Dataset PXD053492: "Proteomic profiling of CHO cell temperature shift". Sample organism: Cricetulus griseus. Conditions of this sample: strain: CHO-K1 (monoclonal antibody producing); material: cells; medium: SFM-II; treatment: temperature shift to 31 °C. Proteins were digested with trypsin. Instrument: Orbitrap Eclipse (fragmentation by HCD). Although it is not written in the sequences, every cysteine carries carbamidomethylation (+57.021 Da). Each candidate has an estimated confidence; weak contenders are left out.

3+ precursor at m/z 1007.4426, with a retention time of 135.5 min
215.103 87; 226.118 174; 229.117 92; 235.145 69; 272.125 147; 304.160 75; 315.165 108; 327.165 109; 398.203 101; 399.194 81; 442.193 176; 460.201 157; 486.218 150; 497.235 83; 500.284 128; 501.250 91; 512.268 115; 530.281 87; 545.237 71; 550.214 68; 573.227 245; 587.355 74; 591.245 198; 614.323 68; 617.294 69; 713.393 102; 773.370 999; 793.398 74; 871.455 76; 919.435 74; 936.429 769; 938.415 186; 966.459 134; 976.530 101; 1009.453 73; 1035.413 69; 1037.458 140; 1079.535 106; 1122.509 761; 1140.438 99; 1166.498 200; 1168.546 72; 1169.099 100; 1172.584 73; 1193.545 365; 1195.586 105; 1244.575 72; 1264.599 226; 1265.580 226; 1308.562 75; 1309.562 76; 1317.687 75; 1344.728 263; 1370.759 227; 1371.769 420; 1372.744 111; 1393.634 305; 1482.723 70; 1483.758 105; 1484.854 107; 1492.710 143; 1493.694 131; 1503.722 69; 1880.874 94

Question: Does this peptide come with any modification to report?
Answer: No modification to report.

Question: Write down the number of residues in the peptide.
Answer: Residue count: 25.

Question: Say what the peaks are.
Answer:
* 304.16 = y2
* 773.37 = y5
* 936.43 = y6
* 1122.51 = y7
* 1193.55 = y8
* 1264.60 = y9
* 1393.63 = y10
* 1492.71 = y11
* 1880.87 = y14
* 215.10 = b2
* 460.20 = b5
* 591.25 = b6
* 1140.44 = b11
* 442.19 = b5-H2O
* 573.23 = b6-H2O
* 1035.41 = b10-H2O
* 226.12 = internal-PQ
* 229.12 = internal-VE
* 272.13 = internal-EAA
* 550.21 = internal-PDSYS
* 617.29 = internal-PQYVE

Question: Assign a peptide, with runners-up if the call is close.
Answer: {"DVSGTMPDSYSPQYVEAAWYPWWER": "firm, 99%"}

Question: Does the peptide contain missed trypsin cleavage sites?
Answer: Missed cleavages: none.

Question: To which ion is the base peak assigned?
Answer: Identity of m/z 773.370: y5 - the last 5 residues (PWWER), charge 1+.